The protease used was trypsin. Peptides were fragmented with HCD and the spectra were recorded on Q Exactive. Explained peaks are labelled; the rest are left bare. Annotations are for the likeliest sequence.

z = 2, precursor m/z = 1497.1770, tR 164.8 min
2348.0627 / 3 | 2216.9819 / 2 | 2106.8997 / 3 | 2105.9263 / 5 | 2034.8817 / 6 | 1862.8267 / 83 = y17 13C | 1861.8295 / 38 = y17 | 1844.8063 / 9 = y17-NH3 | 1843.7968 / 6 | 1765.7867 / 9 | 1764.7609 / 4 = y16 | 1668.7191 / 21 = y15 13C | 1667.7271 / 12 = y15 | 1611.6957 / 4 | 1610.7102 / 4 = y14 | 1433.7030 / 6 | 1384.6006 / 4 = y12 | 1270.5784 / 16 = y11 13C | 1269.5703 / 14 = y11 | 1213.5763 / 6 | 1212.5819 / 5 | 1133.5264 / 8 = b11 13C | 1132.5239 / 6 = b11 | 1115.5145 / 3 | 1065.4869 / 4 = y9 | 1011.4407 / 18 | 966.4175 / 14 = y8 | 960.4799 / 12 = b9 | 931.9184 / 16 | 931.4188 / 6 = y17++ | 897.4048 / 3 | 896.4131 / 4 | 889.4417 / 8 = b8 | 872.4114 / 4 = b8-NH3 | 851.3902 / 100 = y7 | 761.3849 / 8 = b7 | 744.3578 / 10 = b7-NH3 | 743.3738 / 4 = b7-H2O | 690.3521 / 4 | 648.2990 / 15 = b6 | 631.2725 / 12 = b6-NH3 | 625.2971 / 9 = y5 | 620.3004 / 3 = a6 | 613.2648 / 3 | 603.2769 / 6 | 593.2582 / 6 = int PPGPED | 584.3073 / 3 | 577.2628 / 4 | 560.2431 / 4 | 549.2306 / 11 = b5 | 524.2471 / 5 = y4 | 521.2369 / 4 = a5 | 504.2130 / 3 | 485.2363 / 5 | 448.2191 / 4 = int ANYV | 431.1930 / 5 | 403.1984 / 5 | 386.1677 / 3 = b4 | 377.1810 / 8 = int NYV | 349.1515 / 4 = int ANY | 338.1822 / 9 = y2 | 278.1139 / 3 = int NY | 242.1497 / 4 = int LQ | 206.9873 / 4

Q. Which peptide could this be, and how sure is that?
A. AEANYVLQAGDPPGPEDGFVDPETGEYR 0.99

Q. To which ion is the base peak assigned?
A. The annotation at m/z 851.3902 is y7, which stands for the last 7 residues (PETGEYR), charge 1+.

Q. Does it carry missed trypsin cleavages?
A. It has none.

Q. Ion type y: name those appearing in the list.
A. y2, y4, y5, y7, y8, y9, y11, y12, y14, y15, y16 and y17.

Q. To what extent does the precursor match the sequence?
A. Computed m/z 1497.1754, giving +1.1 ppm error.